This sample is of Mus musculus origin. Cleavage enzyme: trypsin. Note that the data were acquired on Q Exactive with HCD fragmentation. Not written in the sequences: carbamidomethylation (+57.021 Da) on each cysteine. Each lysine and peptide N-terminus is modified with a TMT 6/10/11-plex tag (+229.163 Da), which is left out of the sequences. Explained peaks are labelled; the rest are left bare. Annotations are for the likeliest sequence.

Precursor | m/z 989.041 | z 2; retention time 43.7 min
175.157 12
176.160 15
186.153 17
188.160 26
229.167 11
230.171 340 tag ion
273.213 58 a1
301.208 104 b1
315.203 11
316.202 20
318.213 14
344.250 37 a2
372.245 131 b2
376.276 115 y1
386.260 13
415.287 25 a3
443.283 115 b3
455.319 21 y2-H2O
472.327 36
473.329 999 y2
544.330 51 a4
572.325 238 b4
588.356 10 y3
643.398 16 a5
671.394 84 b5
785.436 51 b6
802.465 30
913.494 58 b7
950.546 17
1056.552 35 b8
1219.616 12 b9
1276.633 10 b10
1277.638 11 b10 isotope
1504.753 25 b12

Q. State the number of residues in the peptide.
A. 14 amino acid residues.

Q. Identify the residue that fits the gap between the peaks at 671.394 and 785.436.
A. The difference is 114.042, which corresponds to asparagine (N), residue mass 114.043.

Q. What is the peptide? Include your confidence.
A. AAAEVNQE[Methyl]YGLDPK
Match probability: 90%

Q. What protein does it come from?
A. Fumarate hydratase, mitochondrial (Fh, P97807), residues 99 to 112.

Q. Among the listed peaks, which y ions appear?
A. y1, y2 and y3.